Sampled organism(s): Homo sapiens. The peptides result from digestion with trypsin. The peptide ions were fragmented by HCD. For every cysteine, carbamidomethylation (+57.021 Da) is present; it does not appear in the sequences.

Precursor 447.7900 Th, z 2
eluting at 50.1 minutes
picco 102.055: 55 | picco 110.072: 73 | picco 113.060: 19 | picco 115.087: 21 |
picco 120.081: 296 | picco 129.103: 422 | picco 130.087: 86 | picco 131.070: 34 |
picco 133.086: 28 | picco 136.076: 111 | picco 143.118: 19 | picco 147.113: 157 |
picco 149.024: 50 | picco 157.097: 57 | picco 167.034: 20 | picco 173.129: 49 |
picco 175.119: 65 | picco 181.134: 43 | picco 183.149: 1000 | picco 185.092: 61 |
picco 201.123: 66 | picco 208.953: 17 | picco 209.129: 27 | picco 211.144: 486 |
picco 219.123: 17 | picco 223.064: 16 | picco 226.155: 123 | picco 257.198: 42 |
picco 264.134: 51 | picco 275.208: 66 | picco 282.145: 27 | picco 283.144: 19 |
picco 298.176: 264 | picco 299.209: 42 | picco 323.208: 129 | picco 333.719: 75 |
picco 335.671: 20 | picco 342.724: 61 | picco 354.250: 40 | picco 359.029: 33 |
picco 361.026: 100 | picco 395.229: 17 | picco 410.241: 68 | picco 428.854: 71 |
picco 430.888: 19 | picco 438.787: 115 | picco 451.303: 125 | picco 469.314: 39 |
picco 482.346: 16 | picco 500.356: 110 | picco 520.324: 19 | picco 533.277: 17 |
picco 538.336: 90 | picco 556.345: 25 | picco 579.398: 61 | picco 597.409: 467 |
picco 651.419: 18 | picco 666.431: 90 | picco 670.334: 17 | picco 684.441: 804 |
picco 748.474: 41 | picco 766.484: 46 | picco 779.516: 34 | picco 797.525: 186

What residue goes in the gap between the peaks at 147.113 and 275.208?
Difference 128.095, in line with lysine (K) (residue mass 128.095).

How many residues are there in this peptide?
It has 8 residues.

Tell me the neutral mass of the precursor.
Take the m/z, subtract 1.00728, multiply what remains by 2, and you get 893.565 Da.

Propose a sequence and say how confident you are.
{"PLSPPKKK": 0.90}

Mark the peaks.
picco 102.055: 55 ? | picco 110.072: 73 ? | picco 113.060: 19 ? | picco 115.087: 21 ? |
picco 120.081: 296 ? | picco 129.103: 422 y1-H2O+ | picco 130.087: 86 y1-NH3+ | picco 131.070: 34 ? |
picco 133.086: 28 ? | picco 136.076: 111 ? | picco 143.118: 19 ? | picco 147.113: 157 y1+ |
picco 149.024: 50 ? | picco 157.097: 57 SP-CO internal | picco 167.034: 20 ? | picco 173.129: 49 LS-CO internal |
picco 175.119: 65 ? | picco 181.134: 43 ? | picco 183.149: 1000 a2+ | picco 185.092: 61 SP internal |
picco 201.123: 66 LS internal | picco 208.953: 17 ? | picco 209.129: 27 ? | picco 211.144: 486 b2+ |
picco 219.123: 17 ? | picco 223.064: 16 ? | picco 226.155: 123 PK internal | picco 257.198: 42 y2-H2O+ |
picco 264.134: 51 SPP-H2O internal | picco 275.208: 66 y2+ | picco 282.145: 27 SPP internal | picco 283.144: 19 ? |
picco 298.176: 264 b3+ | picco 299.209: 42 y5++ | picco 323.208: 129 PPK internal | picco 333.719: 75 y6-H2O++ |
picco 335.671: 20 ? | picco 342.724: 61 y6++ | picco 354.250: 40 PKK internal | picco 359.029: 33 ? |
picco 361.026: 100 ? | picco 395.229: 17 b4+ | picco 410.241: 68 SPPK internal | picco 428.854: 71 ? |
picco 430.888: 19 ? | picco 438.787: 115 prec-H2O++ | picco 451.303: 125 PPKK internal | picco 469.314: 39 ? |
picco 482.346: 16 y4-H2O+ | picco 500.356: 110 y4+ | picco 520.324: 19 ? | picco 533.277: 17 ? |
picco 538.336: 90 ? | picco 556.345: 25 ? | picco 579.398: 61 ? | picco 597.409: 467 y5+ |
picco 651.419: 18 ? | picco 666.431: 90 y6-H2O+ | picco 670.334: 17 ? | picco 684.441: 804 y6+ |
picco 748.474: 41 b7+ | picco 766.484: 46 ? | picco 779.516: 34 y7-H2O+ | picco 797.525: 186 y7+